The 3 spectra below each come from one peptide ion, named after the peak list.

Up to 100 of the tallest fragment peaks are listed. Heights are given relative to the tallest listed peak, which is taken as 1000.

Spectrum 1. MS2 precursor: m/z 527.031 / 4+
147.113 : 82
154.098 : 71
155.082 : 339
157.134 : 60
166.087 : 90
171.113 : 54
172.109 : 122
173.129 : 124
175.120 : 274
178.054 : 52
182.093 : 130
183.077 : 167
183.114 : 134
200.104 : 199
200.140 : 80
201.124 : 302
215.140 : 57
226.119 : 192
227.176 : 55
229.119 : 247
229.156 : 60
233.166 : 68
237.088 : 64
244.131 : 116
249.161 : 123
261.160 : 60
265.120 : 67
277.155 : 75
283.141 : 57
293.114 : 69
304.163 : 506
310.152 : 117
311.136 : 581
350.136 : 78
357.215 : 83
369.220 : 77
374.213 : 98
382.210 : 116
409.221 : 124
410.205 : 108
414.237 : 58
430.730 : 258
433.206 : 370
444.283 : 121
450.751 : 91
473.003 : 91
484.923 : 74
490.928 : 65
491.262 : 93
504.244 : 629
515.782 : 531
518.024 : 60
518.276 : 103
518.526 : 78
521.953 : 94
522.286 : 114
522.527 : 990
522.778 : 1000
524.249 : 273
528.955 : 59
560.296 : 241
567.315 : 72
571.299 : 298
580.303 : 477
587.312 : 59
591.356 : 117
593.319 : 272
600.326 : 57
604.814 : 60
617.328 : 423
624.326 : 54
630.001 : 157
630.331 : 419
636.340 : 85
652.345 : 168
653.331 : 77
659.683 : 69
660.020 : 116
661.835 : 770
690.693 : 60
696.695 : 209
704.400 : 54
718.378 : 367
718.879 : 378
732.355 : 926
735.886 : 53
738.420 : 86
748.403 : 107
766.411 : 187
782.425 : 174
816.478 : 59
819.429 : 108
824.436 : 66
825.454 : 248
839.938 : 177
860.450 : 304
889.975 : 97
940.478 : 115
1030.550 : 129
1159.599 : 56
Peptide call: QAQVDKLYEGLKDLAEER - 99%
Fragment ions: 171.113 [int. GL], 172.109 [a(2)], 175.120 [y(1)], 182.093 [b(2)-H2O], 183.077 [b(2)-NH3], 200.104 [b(2)], 201.124 [int. DL-CO], 229.119 [int. DL], 244.131 [int. DK], 249.161 [int. LY-CO], 265.120 [int. YE-CO], 277.155 [int. LY], 293.114 [int. YE], 304.163 [y(2)], 310.152 [b(3)-H2O], 311.136 [b(3)-NH3], 350.136 [int. YEG], 357.215 [int. DKL], 409.221 [b(4)-H2O], 410.205 [b(4)-NH3], 414.237 [int. GLKD], 430.730 [y(7)++], 433.206 [y(3)], 504.244 [y(4)], 515.782 [y(9)++], 521.953 [y(13)+++], 522.286 [y(13)+++ 13C], 522.527 [parent-H2O++++], 522.778 [parent-NH3++++], 524.249 [b(5)-H2O], 560.296 [y(14)+++], 571.299 [y(10)-H2O++], 580.303 [y(10)++], 593.319 [y(15)+++], 617.328 [y(5)], 652.345 [b(6)-H2O], 653.331 [b(6)-NH3], 659.683 [y(17)+++], 660.020 [y(17)+++ 13C], 661.835 [y(11)++], 718.378 [y(12)++], 718.879 [y(12)++ 13C], 732.355 [y(6)], 735.886 [b(13)-H2O++], 766.411 [b(7)-NH3], 782.425 [y(13)++], 839.938 [y(14)++], 860.450 [y(7)], 1030.550 [y(9)], 1159.599 [y(10)]

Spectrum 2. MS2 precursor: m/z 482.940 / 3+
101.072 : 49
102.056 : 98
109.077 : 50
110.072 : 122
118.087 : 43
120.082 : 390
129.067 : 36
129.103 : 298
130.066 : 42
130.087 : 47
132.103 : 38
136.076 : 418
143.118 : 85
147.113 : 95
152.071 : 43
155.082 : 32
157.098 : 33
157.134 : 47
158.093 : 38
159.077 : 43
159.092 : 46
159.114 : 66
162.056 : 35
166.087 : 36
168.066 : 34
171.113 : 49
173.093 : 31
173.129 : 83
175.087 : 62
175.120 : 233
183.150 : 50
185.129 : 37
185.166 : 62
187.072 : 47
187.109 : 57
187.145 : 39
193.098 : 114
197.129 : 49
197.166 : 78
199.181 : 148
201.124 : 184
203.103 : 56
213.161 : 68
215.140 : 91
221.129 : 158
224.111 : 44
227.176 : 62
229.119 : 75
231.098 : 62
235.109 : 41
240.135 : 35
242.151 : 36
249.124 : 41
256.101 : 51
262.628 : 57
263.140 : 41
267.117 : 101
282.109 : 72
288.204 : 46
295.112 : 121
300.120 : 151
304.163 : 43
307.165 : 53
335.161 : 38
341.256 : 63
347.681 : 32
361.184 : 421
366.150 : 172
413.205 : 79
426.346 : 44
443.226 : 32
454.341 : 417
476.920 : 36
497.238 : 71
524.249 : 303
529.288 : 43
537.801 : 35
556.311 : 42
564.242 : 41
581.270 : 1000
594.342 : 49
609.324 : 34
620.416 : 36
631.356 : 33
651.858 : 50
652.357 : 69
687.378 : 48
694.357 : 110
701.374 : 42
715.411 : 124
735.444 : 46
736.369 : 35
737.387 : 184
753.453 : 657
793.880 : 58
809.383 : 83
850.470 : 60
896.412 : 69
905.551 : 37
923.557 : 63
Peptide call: KLVVPSELGYGER - 99%
Fragment ions: 102.056 [immonium E], 136.076 [immonium Y], 158.093 [y(1)-NH3], 175.120 [y(1)], 262.628 [y(4)++], 304.163 [y(2)], 341.256 [b(3)], 347.681 [y(6)++], 361.184 [y(3)], 413.205 [int. VPSE], 524.249 [y(4)], 564.242 [y(5)-NH3], 581.270 [y(5)], 694.357 [y(6)], 735.444 [b(7)-H2O], 753.453 [b(7)], 905.551 [b(9)-H2O], 923.557 [b(9)]

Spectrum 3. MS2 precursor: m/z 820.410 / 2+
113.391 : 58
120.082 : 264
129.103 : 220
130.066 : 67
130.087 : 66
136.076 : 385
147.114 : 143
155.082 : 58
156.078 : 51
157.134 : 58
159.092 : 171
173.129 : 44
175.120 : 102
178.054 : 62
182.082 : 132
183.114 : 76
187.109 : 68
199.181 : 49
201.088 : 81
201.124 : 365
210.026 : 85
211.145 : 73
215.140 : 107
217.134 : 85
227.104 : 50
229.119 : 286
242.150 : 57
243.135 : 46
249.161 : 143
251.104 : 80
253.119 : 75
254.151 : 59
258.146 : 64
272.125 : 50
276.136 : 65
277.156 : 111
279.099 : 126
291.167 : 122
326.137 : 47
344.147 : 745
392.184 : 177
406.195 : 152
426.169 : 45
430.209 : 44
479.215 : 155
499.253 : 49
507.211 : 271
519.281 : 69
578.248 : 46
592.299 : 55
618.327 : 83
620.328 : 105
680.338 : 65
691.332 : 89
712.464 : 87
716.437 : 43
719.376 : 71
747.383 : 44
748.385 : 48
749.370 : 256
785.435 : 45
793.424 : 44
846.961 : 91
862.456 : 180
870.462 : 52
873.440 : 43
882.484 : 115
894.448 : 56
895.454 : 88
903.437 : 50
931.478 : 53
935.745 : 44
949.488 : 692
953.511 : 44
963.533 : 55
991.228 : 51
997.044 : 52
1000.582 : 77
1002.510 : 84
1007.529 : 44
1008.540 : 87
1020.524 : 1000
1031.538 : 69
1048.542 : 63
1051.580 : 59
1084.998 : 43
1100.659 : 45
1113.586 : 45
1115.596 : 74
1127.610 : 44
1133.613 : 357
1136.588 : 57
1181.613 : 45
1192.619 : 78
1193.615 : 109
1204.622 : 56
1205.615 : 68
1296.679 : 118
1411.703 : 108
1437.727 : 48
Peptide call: DLDYLASLETIDSGK - 99%
Fragment ions: 129.103 [y(1)-H2O], 130.087 [y(1)-NH3], 136.076 [immonium Y], 147.114 [y(1)], 187.109 [y(2)-NH3], 201.124 [a(2)], 215.140 [int. TI], 229.119 [b(2)], 243.135 [int. LE], 249.161 [int. YL-CO], 251.104 [int. DY-CO], 277.156 [int. YL], 279.099 [int. DY], 291.167 [y(3)], 326.137 [b(3)-H2O], 344.147 [b(3)], 392.184 [int. LDY], 406.195 [y(4)], 479.215 [a(4)], 507.211 [b(4)], 519.281 [y(5)], 620.328 [y(6)], 691.332 [b(6)], 749.370 [y(7)], 862.456 [y(8)], 873.440 [b(8)-H2O], 931.478 [y(9)-H2O], 949.488 [y(9)], 1002.510 [y(10)-H2O], 1020.524 [y(10)], 1115.596 [y(11)-H2O], 1133.613 [y(11)], 1296.679 [y(12)], 1411.703 [y(13)]

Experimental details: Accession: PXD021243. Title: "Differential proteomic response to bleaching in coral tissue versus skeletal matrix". The sample: organism: Montipora capitata; material: skeletal matrix; treatment: non-bleached. Enzyme used for proteolysis: trypsin. Spectra were recorded on Q Exactive using HCD fragmentation.